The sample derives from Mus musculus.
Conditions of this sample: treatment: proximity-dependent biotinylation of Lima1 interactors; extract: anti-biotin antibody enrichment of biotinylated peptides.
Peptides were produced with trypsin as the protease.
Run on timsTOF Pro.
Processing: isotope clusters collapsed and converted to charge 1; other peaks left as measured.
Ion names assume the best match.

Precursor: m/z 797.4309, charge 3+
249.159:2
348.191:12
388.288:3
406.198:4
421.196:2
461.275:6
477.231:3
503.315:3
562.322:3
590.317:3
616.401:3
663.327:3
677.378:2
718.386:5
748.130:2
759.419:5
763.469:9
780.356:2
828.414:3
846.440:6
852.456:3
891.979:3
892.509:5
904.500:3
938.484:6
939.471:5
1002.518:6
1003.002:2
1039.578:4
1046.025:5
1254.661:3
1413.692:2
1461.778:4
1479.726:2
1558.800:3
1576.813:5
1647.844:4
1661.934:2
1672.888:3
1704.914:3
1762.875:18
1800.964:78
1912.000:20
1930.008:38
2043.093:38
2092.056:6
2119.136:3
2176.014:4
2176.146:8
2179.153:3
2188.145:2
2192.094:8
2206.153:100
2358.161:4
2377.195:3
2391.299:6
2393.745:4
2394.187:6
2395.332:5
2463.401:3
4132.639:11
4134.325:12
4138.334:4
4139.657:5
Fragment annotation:
m/z 348.191: b3
m/z 388.288: y3
m/z 406.198: int(YLE)
m/z 421.196: int(PWH)
m/z 461.275: b4
m/z 503.315: y4
m/z 562.322: a5
m/z 590.317: b5
m/z 616.401: y5
m/z 759.419: y12++
m/z 763.469: y6
m/z 852.456: y13++
m/z 891.979: y14-H2O++
m/z 892.509: y7
m/z 1039.578: y8
m/z 1800.964: y14
m/z 1912.000: y15-H2O
m/z 1930.008: y15
m/z 2043.093: y16
m/z 2188.145: y17-H2O
m/z 2206.153: y17
Leading candidate: AIYLEPWHLDIFEFLDLKK
Confidence in the match: 99%
Modifications: none
Calculated monoisotopic mass: 2389.2722 Da
Precursor mass error: -0.6 ppm
Intensity explained: 63%
Bonds covered: 12 of 18
Source protein: Ribonucleoside-diphosphate reductase large subunit (Rrm1, P07742)
Taxon: Mus musculus